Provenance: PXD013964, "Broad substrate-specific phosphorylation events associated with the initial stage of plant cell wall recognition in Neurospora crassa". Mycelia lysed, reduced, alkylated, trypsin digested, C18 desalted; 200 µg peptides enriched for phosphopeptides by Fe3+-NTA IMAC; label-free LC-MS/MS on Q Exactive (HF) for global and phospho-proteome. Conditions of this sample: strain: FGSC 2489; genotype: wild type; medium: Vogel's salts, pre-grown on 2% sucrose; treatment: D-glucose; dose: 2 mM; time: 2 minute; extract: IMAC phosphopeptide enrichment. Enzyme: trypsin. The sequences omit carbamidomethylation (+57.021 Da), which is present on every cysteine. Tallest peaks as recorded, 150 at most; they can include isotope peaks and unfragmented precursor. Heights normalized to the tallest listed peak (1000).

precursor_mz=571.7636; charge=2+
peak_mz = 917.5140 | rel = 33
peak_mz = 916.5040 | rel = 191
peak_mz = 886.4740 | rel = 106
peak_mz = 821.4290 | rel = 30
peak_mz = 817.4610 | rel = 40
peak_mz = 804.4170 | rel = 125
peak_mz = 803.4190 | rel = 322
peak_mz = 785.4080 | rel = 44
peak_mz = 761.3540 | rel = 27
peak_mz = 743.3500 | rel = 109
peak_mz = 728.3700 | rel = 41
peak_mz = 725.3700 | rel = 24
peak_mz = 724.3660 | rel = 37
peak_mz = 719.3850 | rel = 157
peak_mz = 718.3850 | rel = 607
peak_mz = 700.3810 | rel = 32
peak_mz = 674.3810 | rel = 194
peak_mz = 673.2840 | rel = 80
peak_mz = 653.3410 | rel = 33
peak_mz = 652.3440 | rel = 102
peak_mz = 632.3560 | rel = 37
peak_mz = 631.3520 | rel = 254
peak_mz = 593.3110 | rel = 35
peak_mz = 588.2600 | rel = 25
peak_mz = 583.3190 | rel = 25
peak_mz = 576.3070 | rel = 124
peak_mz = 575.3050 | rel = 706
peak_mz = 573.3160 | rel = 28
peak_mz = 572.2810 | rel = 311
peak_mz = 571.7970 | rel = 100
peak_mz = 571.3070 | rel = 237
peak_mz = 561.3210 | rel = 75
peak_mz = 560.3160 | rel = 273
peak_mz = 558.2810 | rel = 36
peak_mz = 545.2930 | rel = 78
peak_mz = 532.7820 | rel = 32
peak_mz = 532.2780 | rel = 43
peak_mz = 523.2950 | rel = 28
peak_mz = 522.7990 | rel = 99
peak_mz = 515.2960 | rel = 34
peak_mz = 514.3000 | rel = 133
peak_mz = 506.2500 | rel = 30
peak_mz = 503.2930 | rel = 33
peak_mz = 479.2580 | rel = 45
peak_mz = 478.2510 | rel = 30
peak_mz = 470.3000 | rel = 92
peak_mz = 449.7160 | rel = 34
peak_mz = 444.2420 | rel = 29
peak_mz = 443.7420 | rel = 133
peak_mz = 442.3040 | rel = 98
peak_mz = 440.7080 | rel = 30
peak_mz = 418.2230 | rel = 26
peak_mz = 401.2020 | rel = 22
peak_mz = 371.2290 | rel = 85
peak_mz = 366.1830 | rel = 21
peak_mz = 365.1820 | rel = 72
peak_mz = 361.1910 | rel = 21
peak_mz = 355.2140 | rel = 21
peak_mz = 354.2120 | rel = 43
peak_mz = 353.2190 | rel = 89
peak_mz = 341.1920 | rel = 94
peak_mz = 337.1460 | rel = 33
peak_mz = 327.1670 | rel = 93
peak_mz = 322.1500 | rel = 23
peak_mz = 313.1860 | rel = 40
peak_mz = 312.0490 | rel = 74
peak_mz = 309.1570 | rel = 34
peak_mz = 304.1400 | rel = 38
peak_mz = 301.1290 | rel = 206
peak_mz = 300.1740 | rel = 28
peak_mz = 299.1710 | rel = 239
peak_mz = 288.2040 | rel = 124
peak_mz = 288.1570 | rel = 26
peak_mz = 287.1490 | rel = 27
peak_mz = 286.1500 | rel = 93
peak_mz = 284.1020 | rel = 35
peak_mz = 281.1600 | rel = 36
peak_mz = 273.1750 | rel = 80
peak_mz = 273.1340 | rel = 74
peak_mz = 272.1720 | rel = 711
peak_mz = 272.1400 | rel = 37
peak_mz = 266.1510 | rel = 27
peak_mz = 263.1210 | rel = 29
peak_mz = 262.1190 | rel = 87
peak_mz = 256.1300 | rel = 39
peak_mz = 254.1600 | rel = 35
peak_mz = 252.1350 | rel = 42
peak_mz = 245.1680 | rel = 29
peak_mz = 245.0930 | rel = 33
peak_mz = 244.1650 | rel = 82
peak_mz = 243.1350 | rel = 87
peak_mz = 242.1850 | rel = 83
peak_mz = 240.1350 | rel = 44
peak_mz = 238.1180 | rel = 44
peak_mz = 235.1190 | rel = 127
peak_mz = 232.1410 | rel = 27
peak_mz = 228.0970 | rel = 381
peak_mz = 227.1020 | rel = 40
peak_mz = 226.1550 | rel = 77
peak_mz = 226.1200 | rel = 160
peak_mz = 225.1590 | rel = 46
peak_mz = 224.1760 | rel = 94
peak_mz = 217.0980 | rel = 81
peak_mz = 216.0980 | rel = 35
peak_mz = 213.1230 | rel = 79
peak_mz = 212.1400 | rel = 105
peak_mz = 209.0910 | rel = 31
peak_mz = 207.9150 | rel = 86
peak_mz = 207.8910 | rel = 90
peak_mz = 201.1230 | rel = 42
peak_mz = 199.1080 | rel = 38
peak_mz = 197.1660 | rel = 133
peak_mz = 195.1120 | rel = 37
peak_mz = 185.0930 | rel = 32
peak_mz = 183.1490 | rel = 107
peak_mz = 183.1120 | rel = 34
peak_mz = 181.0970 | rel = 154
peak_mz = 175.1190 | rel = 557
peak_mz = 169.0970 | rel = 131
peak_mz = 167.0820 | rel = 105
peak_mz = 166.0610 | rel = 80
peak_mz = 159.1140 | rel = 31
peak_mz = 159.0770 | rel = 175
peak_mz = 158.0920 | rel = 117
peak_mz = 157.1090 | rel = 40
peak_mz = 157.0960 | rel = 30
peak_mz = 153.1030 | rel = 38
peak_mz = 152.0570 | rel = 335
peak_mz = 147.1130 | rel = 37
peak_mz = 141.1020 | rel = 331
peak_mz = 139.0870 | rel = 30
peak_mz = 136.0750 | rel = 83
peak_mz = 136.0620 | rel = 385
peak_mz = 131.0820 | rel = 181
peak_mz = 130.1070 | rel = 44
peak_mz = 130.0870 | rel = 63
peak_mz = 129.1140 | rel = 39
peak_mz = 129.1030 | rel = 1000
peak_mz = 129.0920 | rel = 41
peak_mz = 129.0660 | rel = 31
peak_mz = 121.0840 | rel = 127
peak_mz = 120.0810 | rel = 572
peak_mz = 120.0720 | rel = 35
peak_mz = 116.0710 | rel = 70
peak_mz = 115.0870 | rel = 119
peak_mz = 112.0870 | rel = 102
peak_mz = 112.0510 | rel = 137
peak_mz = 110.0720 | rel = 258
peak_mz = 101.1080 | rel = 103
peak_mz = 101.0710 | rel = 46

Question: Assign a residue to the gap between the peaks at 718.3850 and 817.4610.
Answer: The interval measures 99.0760 and matches valine (V), residue mass 99.0684.

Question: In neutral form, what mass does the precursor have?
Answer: Computed: 1141.513 Da. Method: (m/z − 1.00728) × 2.

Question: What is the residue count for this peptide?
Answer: A total of 11 residues.

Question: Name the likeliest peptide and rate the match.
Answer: SAS(+79.97)VSAGSLQR
Conf.: almost certain, 99%
Not ruled out: nothing close

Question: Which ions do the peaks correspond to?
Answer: 718.3850 y7 | 175.1190 y1 | 228.0970 b3-H3PO4 | 560.3160 y5 | 631.3520 y6 | 131.0820 a2 | 159.0770 b2 | 719.3850 y7 M+1 | 443.7420 y9-H3PO4++ | 158.0920 y1-NH3 | 886.4740 y9-H3PO4 | 112.0870 Imm-R-NH3 | 327.1670 b4-H3PO4 | 286.1500 y2-NH3 | 561.3210 y5 M+1 | 101.0710 Imm-Q | 479.2580 y10-H3PO4++ | 817.4610 y8 | 157.1090 y1-H2O | 129.1140 Imm-R | 632.3560 y6 M+1 | 216.0980 int(SAG) | 503.2930 y4 | 700.3810 y7-H2O | 444.2420 y9-H3PO4++ M+1

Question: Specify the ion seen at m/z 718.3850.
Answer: The ion observed at m/z 718.3850 is y7. It represents the last 7 residues (SAGSLQR), charge 1+.

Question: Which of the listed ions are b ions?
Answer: b2.